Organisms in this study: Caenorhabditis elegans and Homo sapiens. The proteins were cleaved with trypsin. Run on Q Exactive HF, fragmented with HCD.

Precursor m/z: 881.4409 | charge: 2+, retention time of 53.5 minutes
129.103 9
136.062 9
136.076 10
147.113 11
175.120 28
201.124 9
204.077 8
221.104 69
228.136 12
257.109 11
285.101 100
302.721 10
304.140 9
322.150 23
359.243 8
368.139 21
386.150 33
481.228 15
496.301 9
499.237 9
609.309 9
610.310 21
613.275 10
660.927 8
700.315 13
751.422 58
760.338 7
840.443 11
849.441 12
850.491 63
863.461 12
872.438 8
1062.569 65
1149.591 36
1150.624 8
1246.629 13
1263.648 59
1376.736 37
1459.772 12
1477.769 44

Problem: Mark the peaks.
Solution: y1 = 175.120, b2-CH4SO = 221.104, internal IN = 228.136, a2 = 257.109, b2 = 285.101, b3-CH4SO = 322.150, y3 = 359.243, b3-H2O = 368.139, b3 = 386.150, b4-H2O = 481.228, y4 = 496.301, b4 = 499.237, b5 = 613.275, b6 = 700.315, y7 = 751.422, parent-CH4SO++ = 849.441, y8 = 850.491, parent-H2O++ = 872.438, y10 = 1062.569, y11 = 1149.591, y12-NH3 = 1246.629, y12 = 1263.648, y13 = 1376.736, y14-H2O = 1459.772, y14 = 1477.769

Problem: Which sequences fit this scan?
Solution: M[Oxidation]HTINSPDVPSAHAIR
ID confidence: very strong, 99%

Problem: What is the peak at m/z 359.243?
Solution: m/z 359.243 is labelled y3, which refers to the last 3 residues (AIR), charge 1+.

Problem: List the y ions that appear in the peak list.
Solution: y1, y3, y4, y7, y8, y10, y11, y12, y13 and y14.

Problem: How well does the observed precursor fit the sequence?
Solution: That is an error of +2.5 ppm, since the calculated m/z is 881.4387.

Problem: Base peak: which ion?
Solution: The signal at m/z 285.101 corresponds to b2, namely the first 2 residues (MH), charge 1+.